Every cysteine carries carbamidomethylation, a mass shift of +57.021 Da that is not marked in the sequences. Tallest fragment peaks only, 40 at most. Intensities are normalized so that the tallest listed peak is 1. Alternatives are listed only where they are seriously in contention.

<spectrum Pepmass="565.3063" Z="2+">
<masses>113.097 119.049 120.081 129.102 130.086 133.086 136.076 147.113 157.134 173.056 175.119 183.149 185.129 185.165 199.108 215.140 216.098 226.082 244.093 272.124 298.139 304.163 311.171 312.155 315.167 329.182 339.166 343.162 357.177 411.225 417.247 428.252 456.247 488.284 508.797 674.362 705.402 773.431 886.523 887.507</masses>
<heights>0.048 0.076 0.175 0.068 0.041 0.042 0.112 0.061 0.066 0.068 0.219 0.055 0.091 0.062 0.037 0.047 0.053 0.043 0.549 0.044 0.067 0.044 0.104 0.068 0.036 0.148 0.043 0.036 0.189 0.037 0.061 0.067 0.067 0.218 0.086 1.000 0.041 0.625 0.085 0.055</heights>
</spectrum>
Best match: GDALVWALER
Confidence: confident, 99%
Lower-ranked matches: n/a
Mods: none
Matched intensity: 72%
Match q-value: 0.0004
From protein: AAA+ ATPase domain-containing protein (C7S16_2224, A0AAW9D268)
Position in protein: 258-267
Species: Burkholderia thailandensis
Measured neutral mass: 1128.598 Da
Order taken from the database: G1-D2
Peak labels:
157.13  int. AL-CO
173.06  b2
175.12  y1
185.13  int. AL
216.10  a3
226.08  b3-H2O
244.09  b3
304.16  y2
329.18  a4
339.17  b4-H2O
357.18  b4
417.25  y3
428.25  a5
456.25  b5
488.28  y4
674.36  y5
773.43  y6
886.52  y7

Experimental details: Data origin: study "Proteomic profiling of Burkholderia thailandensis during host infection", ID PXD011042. Organisms in this study: Homo sapiens and Burkholderia thailandensis. Sample conditions: extract: total lysate (input); fraction: gel band 10. Protease used: trypsin. The instrument in this experiment was Q Exactive.